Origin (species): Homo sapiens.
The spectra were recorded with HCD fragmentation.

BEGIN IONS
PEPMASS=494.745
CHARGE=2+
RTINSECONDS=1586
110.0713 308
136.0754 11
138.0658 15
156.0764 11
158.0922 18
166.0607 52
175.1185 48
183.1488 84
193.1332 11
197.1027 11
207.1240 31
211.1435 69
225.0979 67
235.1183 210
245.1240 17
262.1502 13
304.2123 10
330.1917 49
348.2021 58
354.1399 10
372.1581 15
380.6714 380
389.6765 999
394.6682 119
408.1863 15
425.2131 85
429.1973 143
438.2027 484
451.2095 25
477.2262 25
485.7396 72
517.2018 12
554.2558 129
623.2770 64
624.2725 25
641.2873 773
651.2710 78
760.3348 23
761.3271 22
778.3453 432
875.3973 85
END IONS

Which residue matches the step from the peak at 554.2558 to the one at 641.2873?
With a residue mass of 87.0320, serine (S) matches the gap of 87.0315.

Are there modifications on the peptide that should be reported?
No, none.

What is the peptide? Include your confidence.
LPHSEYSR [0.99]

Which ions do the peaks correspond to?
{"y1": 175.12, "y2": 262.15, "y3": 425.21, "y4": 554.26, "y5": 641.29, "y6": 778.35, "y6^2": 389.68, "y7": 875.40, "y7^2": 438.20, "b2": 211.14, "b3": 348.20, "y1-NH3": 158.09, "y2-NH3": 245.12, "y3-NH3": 408.19, "y5-H2O": 623.28, "y6-H2O": 760.33, "y6-H2O^2": 380.67, "y7-H2O^2": 429.20, "b2-H2O": 193.13, "b3-H2O": 330.19, "a2": 183.15, "prec-H2O^2": 485.74, "int HS-CO": 197.10, "int PH-CO": 207.12, "int HS": 225.10, "int PH": 235.12, "int HSE": 354.14, "int HSEY": 517.20, "H immonium": 110.07, "Y immonium": 136.08}

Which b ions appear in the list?
b2 and b3.

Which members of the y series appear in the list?
y1, y2, y3, y4, y5, y6 and y7.